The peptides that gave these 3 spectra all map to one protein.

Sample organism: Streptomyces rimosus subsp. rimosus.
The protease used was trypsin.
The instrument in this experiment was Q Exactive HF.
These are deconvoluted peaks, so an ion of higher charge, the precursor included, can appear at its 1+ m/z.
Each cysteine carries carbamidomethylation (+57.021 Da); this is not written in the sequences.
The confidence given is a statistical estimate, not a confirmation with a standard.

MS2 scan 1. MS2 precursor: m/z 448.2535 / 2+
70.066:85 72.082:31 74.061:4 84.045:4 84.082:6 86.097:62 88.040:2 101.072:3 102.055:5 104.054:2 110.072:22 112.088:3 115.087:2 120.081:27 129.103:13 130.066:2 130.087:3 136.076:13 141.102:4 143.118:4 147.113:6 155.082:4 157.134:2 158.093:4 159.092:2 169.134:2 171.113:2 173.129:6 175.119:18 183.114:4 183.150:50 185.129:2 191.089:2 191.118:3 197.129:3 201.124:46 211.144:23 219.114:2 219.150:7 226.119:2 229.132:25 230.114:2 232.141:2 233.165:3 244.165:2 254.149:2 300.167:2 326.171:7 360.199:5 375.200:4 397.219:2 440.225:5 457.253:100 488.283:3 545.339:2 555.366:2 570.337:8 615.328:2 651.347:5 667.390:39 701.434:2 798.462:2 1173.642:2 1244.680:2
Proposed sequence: DLPLPGAGR
Estimated confidence: 99%
Marked peaks: 70.066 imm(P) | 86.097 imm(L/I) | 88.040 a1 | 112.088 imm(R-NH3) | 155.082 int(PG) | 158.093 y1-NH3 | 175.119 y1 | 183.150 int(LP-CO) | 201.124 a2 | 211.144 int(LP) | 226.119 int(PGA) | 229.132 y5²⁺ | 232.141 y2 | 326.171 b3 | 360.199 y4 | 440.225 y5-NH3 | 457.253 y5 | 570.337 y6 | 667.390 y7

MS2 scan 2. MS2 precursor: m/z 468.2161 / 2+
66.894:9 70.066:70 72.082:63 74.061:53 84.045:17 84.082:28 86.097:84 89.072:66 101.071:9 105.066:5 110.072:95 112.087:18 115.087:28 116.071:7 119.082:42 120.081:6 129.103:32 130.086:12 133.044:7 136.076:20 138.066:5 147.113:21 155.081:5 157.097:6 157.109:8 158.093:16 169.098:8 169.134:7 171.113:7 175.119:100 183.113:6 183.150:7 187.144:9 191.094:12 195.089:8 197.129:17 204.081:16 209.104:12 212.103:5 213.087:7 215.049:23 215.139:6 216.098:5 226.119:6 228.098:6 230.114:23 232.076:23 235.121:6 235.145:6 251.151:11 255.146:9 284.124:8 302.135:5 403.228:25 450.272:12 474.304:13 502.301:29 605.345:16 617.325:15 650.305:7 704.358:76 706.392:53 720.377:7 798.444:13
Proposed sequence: ACSDVLDR
Estimated confidence: 99%
Marked peaks: 72.082 imm(V) | 86.097 imm(L/I) | 112.087 imm(R-NH3) | 133.044 imm(C(cam)) | 157.109 y1-H2O | 158.093 y1-NH3 | 175.119 y1 | 204.081 a2 | 232.076 b2 | 284.124 int(SDV-H2O) | 302.135 int(SDV) | 403.228 y3 | 502.301 y4 | 617.325 y5 | 704.358 y6

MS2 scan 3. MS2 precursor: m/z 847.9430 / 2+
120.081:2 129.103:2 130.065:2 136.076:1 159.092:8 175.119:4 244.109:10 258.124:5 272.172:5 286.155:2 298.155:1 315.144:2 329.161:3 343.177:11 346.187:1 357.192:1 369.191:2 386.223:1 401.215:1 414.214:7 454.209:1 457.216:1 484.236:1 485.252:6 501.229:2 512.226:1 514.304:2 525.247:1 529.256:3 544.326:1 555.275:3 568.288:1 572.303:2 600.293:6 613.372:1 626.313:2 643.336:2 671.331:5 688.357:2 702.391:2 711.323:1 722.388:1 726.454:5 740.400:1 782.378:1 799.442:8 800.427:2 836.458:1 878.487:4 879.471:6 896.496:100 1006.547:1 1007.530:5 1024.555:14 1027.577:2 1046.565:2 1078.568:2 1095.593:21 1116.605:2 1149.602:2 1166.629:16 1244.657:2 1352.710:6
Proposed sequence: WGVWAAQPPGTGLQAR
Estimated confidence: 99%
Marked peaks: 159.092 imm(W) | 175.119 y1 | 244.109 b2 | 258.124 int(WA) | 286.155 int(VW) | 329.161 int(WAA) | 343.177 b3 | 357.192 y3-NH3 | 414.214 int(GVWA) | 529.256 b4 | 544.326 y5 | 572.303 a5 | 600.293 b5 | 643.336 a6 | 671.331 b6 | 702.391 y7 | 799.442 y8 | 878.487 y9-H2O | 879.471 y9-NH3 | 896.496 y9 | 1006.547 y10-H2O | 1007.530 y10-NH3 | 1024.555 y10 | 1078.568 y11-NH3 | 1095.593 y11 | 1149.602 y12-NH3 | 1166.629 y12 | 1352.710 y13

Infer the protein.
Acyl-CoA dehydrogenase, middle domain (SRIMR7_00525, A0ABY3YSB8).

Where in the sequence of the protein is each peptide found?
DLPLPGAGR (34-42), WGVWAAQPPGTGLQAR (88-103), ACSDVLDR (274-281).

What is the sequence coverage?
10% of the protein: 33 of 344 residues.